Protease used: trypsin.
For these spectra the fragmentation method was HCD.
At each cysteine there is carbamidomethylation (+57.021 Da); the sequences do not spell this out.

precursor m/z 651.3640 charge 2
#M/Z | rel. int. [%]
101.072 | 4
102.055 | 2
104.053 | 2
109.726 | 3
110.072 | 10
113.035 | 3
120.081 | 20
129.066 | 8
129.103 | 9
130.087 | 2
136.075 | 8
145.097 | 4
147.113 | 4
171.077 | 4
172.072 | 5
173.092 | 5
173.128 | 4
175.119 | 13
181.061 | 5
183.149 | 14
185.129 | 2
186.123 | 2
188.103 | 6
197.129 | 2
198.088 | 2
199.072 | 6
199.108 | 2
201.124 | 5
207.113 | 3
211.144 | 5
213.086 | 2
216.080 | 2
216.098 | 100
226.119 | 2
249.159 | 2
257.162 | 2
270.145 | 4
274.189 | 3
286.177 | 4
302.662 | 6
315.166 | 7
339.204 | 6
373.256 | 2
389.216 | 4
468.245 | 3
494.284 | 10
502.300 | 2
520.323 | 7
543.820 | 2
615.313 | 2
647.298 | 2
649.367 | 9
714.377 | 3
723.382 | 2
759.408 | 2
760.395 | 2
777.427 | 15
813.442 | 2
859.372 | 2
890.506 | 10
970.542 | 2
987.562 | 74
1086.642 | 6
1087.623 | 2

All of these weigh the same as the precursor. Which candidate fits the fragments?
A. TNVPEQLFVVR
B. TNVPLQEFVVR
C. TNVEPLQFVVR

Answer: B
Looking at matched b and y ions, we get 11 for A, 13 for B and 10 for C.

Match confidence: very strong
Peak identities: imm. Q = 101.072, imm. E = 102.055, imm. F = 120.081, y1 = 175.119, int PL-CO = 183.149, a2 = 188.103, int VP = 197.129, b2-H2O = 198.088, b2-NH3 = 199.072, int PL = 211.144, b2 = 216.098, y2-NH3 = 257.162, y2 = 274.189, b3 = 315.166, int PLQ = 339.204, y3 = 373.256, y6^2+ = 389.216, int PLQE = 468.245, y8^2+ = 494.284, y4 = 520.323, y9^2+ = 543.820, int PLQEF = 615.313, y5 = 649.367, int PLQEFV = 714.377, y6-H2O = 759.408, y6-NH3 = 760.395, y6 = 777.427, y7 = 890.506, y8-NH3 = 970.542, y8 = 987.562